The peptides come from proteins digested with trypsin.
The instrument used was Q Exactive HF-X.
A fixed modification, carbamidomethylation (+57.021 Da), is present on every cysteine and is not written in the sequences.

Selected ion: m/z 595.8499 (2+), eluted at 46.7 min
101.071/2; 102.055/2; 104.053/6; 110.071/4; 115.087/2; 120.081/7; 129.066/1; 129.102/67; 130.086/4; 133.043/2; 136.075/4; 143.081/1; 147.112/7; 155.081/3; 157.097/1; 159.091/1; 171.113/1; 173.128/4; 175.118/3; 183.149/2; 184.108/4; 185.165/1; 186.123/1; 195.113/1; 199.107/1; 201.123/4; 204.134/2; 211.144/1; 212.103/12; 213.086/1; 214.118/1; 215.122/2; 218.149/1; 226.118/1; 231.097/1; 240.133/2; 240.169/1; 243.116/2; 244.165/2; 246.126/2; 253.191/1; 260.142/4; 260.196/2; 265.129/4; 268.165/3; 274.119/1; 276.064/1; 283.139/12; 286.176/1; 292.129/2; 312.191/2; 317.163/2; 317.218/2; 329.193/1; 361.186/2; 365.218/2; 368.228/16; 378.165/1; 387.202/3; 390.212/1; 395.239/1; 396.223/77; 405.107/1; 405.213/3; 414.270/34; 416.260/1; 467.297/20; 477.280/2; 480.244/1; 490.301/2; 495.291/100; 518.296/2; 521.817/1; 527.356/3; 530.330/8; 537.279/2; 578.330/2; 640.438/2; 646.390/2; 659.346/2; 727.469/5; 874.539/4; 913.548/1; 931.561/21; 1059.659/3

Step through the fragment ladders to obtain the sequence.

Converting the precursor at m/z 595.8499 (2+) to neutral mass gives 1189.685 Da.

Stepping through the y ions from the C-terminus, beginning from water plus a proton (19.018):
y1 147.112: +128.094 = K
y2 260.196: +113.084 = L/I
y3 317.218: +57.022 = G
y4 414.270: +97.052 = P
y5 527.356: +113.086 = L/I
y6 640.438: +113.082 = L/I
y7 727.469: +87.031 = S
y8 874.539: +147.070 = F
y9 931.561: +57.022 = G
y10 1059.659: +128.098 = K
Interval from the last y ion to the full peptide (MH+): 131.03 = M

Reading from the N-terminal end, the b series starts at a proton (1.007):
b2 260.142: +259.135 = tentatively K + M, order unknown
b3 317.163: +57.021 = G

Calculated mass 1189.689 Da; matched peptide MKGFSLLPGLK. These steps cannot tell L from I.

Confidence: very strong
Fragment annotation:
y1-H2O+ 129.102
y4+ 414.270
y9+ 931.561
y10++ 530.330
y1+ 147.112
imm F 120.081
imm M 104.053
y7+ 727.469
y1-NH3+ 130.086
b2+ 260.142
y8+ 874.539
int LPG 268.165
y5+ 527.356
y10+ 1059.659
int GFSL 405.213
y3+ 317.218
int GFS 292.129
b3+ 317.163
y2+ 260.196
b2-NH3+ 243.116
y6+ 640.438
y9-H2O+ 913.548
int GFS-H2O 274.119
y10-NH3++ 521.817